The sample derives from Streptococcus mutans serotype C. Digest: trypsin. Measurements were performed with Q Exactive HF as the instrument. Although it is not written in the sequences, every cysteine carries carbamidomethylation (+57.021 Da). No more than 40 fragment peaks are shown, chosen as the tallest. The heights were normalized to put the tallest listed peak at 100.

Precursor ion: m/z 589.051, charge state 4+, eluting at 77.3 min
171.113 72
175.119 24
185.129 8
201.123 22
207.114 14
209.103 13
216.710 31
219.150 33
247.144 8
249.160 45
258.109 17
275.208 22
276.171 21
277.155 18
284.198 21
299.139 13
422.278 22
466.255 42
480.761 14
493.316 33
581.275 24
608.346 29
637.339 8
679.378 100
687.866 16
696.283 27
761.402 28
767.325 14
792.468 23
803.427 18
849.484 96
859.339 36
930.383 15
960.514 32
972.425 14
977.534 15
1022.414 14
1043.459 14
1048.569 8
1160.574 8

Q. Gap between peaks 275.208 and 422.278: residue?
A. With a residue mass of 147.068, phenylalanine (F) matches the gap of 147.070.

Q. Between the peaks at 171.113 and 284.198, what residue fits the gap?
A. The separation is 113.085, consistent with leucine or isoleucine (L/I) at residue mass 113.084.

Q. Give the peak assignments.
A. 171.113 -> b2, 185.129 -> int AL, 249.160 -> int LY-CO, 258.109 -> int ADA, 275.208 -> y2, 276.171 -> int FK, 277.155 -> int LY, 284.198 -> b3, 422.278 -> y3, 480.761 -> y9-NH3²⁺, 493.316 -> y4, 608.346 -> y5, 679.378 -> y6, 792.468 -> y7, 849.484 -> y8, 960.514 -> y9-NH3, 977.534 -> y9, 1048.569 -> y10

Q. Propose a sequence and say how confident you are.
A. VALYYDKSSDYAQGIADAFKK
Reliability: 99%

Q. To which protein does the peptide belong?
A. ABC transporter substrate-binding protein (IGS65_000420, A0AAX1K2I9), residues 182 to 202.